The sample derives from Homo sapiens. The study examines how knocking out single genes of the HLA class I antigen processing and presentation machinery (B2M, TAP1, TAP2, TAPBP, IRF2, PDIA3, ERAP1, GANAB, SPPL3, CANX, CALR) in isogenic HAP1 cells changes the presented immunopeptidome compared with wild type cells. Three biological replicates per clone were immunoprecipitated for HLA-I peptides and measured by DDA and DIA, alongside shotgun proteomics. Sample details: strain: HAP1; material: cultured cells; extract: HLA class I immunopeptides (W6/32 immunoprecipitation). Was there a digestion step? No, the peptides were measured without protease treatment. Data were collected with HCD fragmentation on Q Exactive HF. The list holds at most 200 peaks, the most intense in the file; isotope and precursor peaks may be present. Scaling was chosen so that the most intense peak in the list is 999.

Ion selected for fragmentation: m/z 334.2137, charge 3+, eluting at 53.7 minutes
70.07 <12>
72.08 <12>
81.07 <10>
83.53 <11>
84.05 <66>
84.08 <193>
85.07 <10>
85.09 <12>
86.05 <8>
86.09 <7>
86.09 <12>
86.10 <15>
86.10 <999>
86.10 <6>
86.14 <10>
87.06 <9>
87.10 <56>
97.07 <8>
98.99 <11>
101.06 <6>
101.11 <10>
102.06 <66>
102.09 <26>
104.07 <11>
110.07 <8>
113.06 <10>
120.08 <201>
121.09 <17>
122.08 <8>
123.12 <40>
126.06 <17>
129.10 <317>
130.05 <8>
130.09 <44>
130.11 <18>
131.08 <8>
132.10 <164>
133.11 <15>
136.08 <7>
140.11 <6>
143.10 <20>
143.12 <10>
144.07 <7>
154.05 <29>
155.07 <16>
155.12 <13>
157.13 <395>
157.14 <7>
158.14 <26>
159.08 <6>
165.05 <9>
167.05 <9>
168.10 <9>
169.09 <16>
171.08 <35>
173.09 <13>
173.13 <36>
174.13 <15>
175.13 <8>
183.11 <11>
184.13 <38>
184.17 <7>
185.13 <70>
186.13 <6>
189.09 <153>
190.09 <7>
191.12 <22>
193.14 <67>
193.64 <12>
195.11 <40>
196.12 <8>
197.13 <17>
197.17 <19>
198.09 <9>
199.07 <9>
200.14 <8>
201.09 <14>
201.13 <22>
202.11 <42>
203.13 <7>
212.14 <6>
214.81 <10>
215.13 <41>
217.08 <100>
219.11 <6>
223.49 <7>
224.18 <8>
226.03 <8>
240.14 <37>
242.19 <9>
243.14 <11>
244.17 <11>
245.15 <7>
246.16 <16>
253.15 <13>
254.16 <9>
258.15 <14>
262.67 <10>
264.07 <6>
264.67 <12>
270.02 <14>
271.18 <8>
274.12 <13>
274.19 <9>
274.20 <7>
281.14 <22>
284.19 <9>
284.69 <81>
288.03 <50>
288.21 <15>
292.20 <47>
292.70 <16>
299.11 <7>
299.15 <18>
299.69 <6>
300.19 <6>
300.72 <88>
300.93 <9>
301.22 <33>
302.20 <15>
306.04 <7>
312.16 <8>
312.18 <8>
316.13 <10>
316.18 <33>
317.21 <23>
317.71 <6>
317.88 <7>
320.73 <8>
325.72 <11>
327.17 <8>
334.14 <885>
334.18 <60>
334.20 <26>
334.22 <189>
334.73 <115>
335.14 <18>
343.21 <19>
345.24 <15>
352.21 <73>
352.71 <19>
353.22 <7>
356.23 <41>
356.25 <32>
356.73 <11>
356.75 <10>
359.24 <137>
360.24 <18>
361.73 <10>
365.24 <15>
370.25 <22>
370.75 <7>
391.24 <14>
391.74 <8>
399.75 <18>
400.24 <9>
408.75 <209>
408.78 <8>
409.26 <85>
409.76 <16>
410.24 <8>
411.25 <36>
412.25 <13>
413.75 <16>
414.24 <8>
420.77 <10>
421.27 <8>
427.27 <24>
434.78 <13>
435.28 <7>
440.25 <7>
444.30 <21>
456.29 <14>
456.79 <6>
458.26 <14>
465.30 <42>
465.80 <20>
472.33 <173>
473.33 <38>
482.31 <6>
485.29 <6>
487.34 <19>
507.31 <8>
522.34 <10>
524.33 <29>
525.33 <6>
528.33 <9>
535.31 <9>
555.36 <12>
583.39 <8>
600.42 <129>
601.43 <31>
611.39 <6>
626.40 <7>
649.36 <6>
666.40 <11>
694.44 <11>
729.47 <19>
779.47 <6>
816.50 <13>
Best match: ALSEKLARL
Estimated confidence: 99%
Backbone bonds with an ion: 8 of 8
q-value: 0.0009
From protein: HAUS augmin-like complex subunit 1 (HAUS1, Q96CS2)
Location: 219-227
Protein's organism: Homo sapiens
Ion assignments: 157.13 a2, 408.75 y7++, 84.08 imm(K-NH3), 472.33 y4, 132.10 y1, 359.24 y3, 600.42 y5, 300.72 y5++, 409.26 y7++ isotope, 185.13 b2, 102.06 imm(E), 84.05 imm(E-H2O), 292.20 y5-NH3++, 465.30 y8++, 356.23 y6-H2O++, 473.33 y4 isotope, 301.22 y5++ isotope, 601.43 y5 isotope, 158.14 a2 isotope, 465.80 y8++ isotope, 729.47 y6, 399.75 y7-H2O++, 360.24 y3 isotope, 292.70 y5-NH3++ isotope, 409.76 y7++ 2nd isotope, 86.10 imm(L/I), 288.21 y2, 365.24 y6++, 133.11 y1 isotope, 456.29 y8-H2O++, 458.26 internal LSEK, 816.50 y7, 85.09 imm(K-NH3) isotope, 356.73 y6-H2O++ isotope, 101.11 imm(K), 400.24 y7-NH3++, 271.18 y2-NH3, 186.13 b2 isotope, 456.79 y8-H2O++ isotope